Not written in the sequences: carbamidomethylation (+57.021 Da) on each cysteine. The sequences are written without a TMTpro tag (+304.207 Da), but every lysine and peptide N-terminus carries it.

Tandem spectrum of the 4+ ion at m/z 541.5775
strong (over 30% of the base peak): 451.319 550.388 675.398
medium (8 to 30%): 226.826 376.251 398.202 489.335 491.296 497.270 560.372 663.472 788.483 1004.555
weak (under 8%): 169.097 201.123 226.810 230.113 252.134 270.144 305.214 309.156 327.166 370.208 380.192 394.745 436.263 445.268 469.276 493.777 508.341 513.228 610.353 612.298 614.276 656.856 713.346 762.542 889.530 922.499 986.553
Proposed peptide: ALADITDPATGAVIVK
Estimated confidence: almost certain
Also possible: nothing close
PTMs: only the fixed ones
Chemical formula: C85[13C]14H169N19[15N]4O29
Precursor mass error: +0.1 ppm
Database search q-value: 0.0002
Order not shown by the fragments: P8-A12
Fragment ions: internal-PA 169.097, internal-ATG 230.113, internal-PAT-H2O 252.134, internal-PAT 270.144, tag ion 305.214, internal-PATG 327.166, b1 376.251, internal-PATGA 398.202, y1 451.319, b2 489.335, internal-PATGAV 497.270, y2 550.388, b3 560.372, y3 663.472, b4 675.398, y4 762.542, b5 788.483, b6 889.530, b7-H2O 986.553, b7 1004.555

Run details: Digested with trypsin. Measured on Orbitrap Fusion Lumos.